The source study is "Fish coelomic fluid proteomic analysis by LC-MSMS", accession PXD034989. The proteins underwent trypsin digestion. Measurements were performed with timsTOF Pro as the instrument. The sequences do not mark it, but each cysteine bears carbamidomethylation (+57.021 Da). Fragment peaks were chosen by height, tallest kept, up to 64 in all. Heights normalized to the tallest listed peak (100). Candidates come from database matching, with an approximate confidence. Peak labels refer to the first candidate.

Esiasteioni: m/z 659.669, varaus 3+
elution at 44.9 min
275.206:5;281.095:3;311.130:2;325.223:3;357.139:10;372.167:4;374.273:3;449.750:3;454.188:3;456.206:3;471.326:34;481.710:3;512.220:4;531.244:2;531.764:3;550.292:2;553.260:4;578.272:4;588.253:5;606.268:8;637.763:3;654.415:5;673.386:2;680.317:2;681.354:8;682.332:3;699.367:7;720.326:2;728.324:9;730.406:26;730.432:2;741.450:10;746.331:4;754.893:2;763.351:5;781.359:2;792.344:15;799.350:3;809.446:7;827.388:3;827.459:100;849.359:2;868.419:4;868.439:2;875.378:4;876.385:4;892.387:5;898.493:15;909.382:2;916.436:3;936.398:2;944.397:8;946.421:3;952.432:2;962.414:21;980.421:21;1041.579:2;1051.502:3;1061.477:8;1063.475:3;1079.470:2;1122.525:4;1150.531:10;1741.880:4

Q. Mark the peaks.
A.
  275.21 y2 +KK
  374.27 y3 +V
  471.33 y4 +P
  673.39 y6 +SD
  730.41 y7 +G
  827.46 y8 +P
  898.49 y9 +A
  449.75 y9(2+)
  754.89 y14(2+)
  606.27 b5
  792.34 b6 +W
  980.42 b8 +TS
  1150.53 b10 +VA
  809.45 y8-18
  588.25 b5-18
  875.38 b7-18
  962.41 b8-18
  481.71 b8-18(2+)
  1061.48 b9-18
  531.24 b9-18(2+)
  578.27 a5
  952.43 a8
  1122.53 a10
  325.22 int PVK
  357.14 int PGSD
  372.17 int FSH
  454.19 int PGSDP
  512.22 int SHWT
  553.26 int PGSDPV

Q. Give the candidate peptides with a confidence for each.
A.
1. AYFSHWTSVAPGSDPVKK - 0.99

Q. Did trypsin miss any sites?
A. Yes: after K17 (1 in all).

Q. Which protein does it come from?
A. Hemoglobin, alpha adult 2 (LOC115199010, A0A673W461, Salmo trutta), residues 46 to 63.

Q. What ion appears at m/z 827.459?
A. The signal at m/z 827.459 corresponds to y8, namely the last 8 residues (PGSDPVKK), charge 1+.